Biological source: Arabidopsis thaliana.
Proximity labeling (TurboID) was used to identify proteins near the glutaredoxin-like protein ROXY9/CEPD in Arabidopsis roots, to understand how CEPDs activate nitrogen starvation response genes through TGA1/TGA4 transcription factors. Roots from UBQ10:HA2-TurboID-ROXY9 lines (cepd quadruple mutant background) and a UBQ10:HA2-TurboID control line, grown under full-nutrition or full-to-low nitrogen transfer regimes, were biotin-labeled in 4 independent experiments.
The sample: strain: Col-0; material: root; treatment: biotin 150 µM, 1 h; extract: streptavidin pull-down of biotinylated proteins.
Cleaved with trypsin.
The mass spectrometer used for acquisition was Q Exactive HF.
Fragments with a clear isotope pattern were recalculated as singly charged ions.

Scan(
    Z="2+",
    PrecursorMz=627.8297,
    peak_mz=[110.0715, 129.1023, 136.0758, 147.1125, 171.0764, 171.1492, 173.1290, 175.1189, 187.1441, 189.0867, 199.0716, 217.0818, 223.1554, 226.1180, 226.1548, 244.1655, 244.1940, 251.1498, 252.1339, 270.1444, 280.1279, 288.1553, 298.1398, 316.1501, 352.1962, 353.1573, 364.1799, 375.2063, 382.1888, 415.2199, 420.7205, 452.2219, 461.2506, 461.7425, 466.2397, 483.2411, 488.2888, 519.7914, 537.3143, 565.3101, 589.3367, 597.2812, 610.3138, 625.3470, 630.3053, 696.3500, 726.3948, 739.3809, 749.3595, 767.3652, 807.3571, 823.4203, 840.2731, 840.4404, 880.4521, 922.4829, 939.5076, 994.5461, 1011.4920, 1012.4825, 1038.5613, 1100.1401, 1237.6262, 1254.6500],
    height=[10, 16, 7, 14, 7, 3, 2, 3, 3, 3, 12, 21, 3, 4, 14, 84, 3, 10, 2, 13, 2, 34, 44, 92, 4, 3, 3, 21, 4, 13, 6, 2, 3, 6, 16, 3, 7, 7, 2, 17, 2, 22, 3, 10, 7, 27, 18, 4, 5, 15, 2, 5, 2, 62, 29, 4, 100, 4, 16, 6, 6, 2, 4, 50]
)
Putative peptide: [Formyl]-STVVNTHLMPK
Certainty: 0.70
Lower-ranked matches: S[Formyl]TVVNTHLMPK, probability 0.15; ST[Formyl]VVNTHLMPK, probability 0.10
Localization is not certain.
Neutral mass: 1253.645 Da
Peak identities under the best match:
* 147.11 = y1 +K
* 244.17 = y2 +P
* 375.21 = y3 +M
* 488.29 = y4 +L
* 625.35 = y5 +H
* 726.39 = y6 +T
* 840.44 = y7 +N
* 420.72 = y7 2+
* 939.51 = y8 +V
* 519.79 = y9 2+ +V
* 217.08 = b2 +[Formyl]-ST
* 316.15 = b3 +V
* 415.22 = b4 +V
* 630.31 = b6 +NT
* 767.37 = b7 +H
* 880.45 = b8 +L
* 1011.49 = b9 +M
* 129.10 = y1-H2O
* 226.15 = y2-H2O
* 823.42 = y7-NH3
* 922.48 = y8-NH3
* 461.25 = y8-H2O 2+
* 461.74 = y8-NH3 2+
* 199.07 = b2-H2O
* 298.14 = b3-H2O
* 749.36 = b7-H2O
* 189.09 = a2
* 288.16 = a3
* 1254.65 = precursor
* 223.16 = internal HL-CO
* 251.15 = internal HL
* 352.20 = internal THL
* 353.16 = internal NTH
* 382.19 = internal HLM
* 452.22 = internal VNTH
* 466.24 = internal NTHL
* 483.24 = internal THLM
* 110.07 = imm. H